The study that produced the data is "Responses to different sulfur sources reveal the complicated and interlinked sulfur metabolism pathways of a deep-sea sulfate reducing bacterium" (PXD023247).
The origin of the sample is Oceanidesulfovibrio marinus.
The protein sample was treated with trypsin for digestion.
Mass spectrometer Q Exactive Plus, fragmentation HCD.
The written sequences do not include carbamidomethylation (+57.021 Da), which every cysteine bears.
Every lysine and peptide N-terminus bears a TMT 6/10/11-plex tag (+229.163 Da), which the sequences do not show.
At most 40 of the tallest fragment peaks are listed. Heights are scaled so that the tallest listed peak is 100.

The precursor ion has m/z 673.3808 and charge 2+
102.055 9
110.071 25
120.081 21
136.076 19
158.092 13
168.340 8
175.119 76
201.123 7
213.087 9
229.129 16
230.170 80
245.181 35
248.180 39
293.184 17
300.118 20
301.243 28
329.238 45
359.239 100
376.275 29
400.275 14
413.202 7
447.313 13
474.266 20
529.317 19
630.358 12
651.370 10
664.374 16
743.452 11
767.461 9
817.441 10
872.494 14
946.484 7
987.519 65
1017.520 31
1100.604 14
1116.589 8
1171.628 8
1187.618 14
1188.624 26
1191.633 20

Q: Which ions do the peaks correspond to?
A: 175.119: y1 +R, 359.239: y3 +LA, 474.266: y4 +D, 817.441: y7 +TLE, 946.484: y8 +E, 1017.520: y9 +A, 329.238: b1 +V, 400.275: b2 +A, 529.317: b3 +E, 743.452: b5 +TL, 872.494: b6 +E, 987.519: b7 +D, 1100.604: b8 +L, 158.092: y1-NH3, 229.129: y2-NH3, 301.243: a1, 664.374: parent-H2O++, 102.055: imm(E), 230.170: intact tag

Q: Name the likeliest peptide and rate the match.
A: VAETLEDLAR
Assignment confidence: 0.99

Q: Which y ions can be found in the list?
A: y1, y3, y4, y7, y8 and y9.

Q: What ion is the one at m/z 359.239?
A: What appears at m/z 359.239 is y3, namely the last 3 residues (LAR), charge 1+.

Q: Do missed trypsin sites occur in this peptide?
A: No, none.